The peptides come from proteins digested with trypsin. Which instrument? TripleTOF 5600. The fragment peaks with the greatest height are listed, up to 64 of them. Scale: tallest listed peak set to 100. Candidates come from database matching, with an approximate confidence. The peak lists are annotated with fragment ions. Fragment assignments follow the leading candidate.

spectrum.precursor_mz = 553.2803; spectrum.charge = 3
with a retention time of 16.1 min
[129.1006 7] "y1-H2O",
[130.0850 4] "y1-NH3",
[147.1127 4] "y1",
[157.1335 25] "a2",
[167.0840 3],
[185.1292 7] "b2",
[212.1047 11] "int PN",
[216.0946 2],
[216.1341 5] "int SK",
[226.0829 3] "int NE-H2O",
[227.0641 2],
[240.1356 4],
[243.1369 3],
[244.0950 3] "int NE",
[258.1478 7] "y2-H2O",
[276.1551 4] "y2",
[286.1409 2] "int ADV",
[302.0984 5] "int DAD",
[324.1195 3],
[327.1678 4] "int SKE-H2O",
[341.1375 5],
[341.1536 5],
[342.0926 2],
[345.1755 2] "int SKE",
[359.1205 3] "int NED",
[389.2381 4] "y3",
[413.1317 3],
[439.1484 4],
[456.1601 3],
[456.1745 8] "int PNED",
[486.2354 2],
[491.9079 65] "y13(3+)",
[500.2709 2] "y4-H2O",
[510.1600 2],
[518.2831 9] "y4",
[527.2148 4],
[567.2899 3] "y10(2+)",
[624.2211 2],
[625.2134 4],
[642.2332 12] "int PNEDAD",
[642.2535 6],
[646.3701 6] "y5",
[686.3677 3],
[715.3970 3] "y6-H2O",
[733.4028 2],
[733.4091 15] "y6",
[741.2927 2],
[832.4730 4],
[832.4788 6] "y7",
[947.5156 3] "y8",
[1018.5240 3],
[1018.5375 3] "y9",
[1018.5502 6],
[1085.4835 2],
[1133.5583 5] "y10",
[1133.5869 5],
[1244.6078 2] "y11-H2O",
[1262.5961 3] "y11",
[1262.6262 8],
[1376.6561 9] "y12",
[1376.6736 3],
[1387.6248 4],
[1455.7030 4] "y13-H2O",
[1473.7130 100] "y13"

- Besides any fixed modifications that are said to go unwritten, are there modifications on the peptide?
  No modification to report.

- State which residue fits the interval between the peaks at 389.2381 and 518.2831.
  Subtraction gives 129.0450, which matches the residue mass of glutamate (E) (129.0426).

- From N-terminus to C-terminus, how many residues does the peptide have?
  Its length is 15 residues.

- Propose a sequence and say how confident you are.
    ALPNEDADVSKEIEK (0.99)